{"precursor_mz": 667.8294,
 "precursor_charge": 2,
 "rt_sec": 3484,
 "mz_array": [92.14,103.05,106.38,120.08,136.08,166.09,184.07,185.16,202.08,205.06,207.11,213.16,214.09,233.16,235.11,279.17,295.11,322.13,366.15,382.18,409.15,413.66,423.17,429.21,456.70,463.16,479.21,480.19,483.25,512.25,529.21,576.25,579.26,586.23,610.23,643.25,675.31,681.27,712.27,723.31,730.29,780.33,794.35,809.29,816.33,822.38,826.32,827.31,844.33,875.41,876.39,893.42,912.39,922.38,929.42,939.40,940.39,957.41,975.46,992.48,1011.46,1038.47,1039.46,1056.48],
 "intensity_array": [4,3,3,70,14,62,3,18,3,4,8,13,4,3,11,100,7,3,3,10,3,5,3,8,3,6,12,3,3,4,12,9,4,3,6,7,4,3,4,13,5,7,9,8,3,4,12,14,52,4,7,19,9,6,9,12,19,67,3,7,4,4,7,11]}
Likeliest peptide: YAFM[Oxidation]GGSNLVIF (0.99)
Calculated mass: 1333.6377 Da; Share of listed intensity explained: 80%; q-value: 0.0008; Neutral mass: 1333.644 Da; Termini: one end was not made by the enzyme
Matched peaks: 120.08 F immonium | 136.08 Y immonium | 166.09 y1 | 184.07 int(SN-H2O) | 185.16 int(LV-CO) | 202.08 int(SN) | 205.06 int(M[Oxidation]G) | 207.11 a2 | 213.16 int(LV) | 235.11 b2 | 279.17 y2 | 295.11 int(FM[Oxidation]) | 366.15 int(AFM[Oxidation]) | 382.18 b3 | 409.15 int(FM[Oxidation]GG) | 423.17 int(AFM[Oxidation]G) | 529.21 b4 | 579.26 b6-CH4SO | 586.23 b5 | 643.25 b6 | 712.27 b7-H2O | 730.29 b7 | 780.33 b8-CH4SO | 816.33 a8 | 826.32 b8-H2O | 827.31 b8-NH3 | 844.33 b8 | 893.42 b9-CH4SO | 929.42 a9 | 939.40 b9-H2O | 940.39 b9-NH3 | 957.41 b9 | 992.48 b10-CH4SO | 1038.47 b10-H2O | 1039.46 b10-NH3 | 1056.48 b10

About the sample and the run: Sample details: organism: SEM1b microbial consortium (Ruminiclostridium thermocellum, Coprothermobacter proteolyticus, Methanothermobacter thermautotrophicus and others); material: cells from culture; medium: spruce cellulose medium; time: 38 h. Digestion enzyme: trypsin. MS2 spectra: HCD, acquired on Q Exactive.